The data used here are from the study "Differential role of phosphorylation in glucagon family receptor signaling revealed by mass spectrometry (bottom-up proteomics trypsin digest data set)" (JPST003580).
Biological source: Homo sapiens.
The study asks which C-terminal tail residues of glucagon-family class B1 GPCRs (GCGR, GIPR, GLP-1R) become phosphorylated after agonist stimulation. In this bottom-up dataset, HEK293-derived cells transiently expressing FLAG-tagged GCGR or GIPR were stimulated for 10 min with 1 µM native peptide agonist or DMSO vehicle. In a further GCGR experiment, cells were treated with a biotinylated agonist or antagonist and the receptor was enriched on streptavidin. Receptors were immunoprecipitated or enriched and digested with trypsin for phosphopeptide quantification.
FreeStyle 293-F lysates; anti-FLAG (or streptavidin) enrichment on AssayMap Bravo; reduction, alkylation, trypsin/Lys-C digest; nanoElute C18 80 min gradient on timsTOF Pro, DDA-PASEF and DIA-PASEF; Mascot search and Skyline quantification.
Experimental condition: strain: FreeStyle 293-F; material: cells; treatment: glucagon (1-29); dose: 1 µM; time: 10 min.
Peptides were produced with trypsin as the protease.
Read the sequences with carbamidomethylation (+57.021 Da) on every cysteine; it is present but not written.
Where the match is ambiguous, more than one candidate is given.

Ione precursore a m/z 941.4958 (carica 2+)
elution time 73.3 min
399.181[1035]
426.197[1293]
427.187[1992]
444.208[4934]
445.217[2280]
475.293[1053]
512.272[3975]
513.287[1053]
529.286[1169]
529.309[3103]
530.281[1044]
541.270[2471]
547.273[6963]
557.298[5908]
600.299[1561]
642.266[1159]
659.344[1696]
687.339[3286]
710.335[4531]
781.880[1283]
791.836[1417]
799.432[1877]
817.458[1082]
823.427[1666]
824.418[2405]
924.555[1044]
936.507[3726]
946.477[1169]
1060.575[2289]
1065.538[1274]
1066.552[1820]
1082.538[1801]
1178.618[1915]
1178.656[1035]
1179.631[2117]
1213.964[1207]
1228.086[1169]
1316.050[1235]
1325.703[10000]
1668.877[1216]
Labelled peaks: 547.273 y5 | 710.335 y6 +Y | 823.427 y7 +L | 936.507 y8 +I | 1065.538 y9 +E | 1178.618 y10 +L | 1325.703 y11 +F | 444.208 b4 | 557.298 b5 +I | 817.458 b7 +FL | 946.477 b8 +E | 426.197 b4-H2O | 427.187 b4-NH3 | 687.339 b6-NH3 | 799.432 b7-H2O | 1179.631 y10 iso1
Shortlist:
- LTDNIFLEILYSTDPK	0.99
Calculated monoisotopic mass: 1880.9771 Da
Error: -0.1 ppm
Precursor neutral mass: 1880.977 Da